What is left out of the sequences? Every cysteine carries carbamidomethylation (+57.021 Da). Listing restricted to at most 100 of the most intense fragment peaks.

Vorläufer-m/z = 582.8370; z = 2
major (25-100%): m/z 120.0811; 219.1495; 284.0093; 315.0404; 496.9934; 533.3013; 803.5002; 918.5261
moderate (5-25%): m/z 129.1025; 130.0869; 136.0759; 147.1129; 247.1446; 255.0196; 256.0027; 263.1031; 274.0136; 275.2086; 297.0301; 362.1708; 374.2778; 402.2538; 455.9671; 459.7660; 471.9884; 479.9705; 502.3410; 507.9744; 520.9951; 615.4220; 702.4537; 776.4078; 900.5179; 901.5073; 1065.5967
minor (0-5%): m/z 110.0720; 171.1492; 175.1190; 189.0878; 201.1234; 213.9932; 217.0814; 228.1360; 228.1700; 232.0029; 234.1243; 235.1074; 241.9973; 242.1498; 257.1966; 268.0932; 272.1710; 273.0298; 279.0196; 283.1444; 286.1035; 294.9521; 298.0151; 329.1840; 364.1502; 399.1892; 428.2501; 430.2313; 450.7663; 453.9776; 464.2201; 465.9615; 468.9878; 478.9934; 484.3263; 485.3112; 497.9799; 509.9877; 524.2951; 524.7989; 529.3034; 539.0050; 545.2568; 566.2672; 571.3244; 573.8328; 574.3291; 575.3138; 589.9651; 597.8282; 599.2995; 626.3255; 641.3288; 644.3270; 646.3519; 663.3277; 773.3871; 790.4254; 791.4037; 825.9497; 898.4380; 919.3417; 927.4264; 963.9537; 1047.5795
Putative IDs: {"VFDTSLQVKK": 0.99}
Mods: none | Elemental formula: C53H89N13O16 | Precursor error: +3.8 ppm | Order taken from the database: none
Assigned peaks: 120.0811 immonium F | 129.1025 y(1)-18 | 130.0869 y(1)-17 | 147.1129 y(1) | 189.0878 internal-TS | 201.1234 internal-SL | 217.0814 internal-DT | 219.1495 a(2) | 228.1360 internal-QV | 228.1700 internal-VK | 235.1074 internal-FD-28 | 242.1498 internal-LQ | 247.1446 b(2) | 257.1966 y(2)-18 | 263.1031 internal-FD | 275.2086 y(2) | 329.1840 internal-SLQ | 362.1708 b(3) | 364.1502 internal-FDT | 374.2778 y(3) | 402.2538 y(7)^2 | 428.2501 internal-SLQV | 430.2313 internal-TSLQ | 450.7663 y(8)-18^2 | 459.7660 y(8)^2 | 484.3263 y(4)-18 | 485.3112 y(4)-17 | 502.3410 y(4) | 524.2951 y(9)-18^2 | 524.7989 y(9)-18^2 M+1 | 533.3013 y(9)^2 | 573.8328 precursor-18^2 | 574.3291 precursor-17^2 | 615.4220 y(5) | 663.3277 b(6) | 702.4537 y(6) | 773.3871 b(7)-18 | 791.4037 b(7) | 803.5002 y(7) | 900.5179 y(8)-18 | 901.5073 y(8)-17 | 918.5261 y(8) | 1047.5795 y(9)-18 | 1065.5967 y(9)

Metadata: The sample derives from Homo sapiens. Peptides were fragmented with HCD.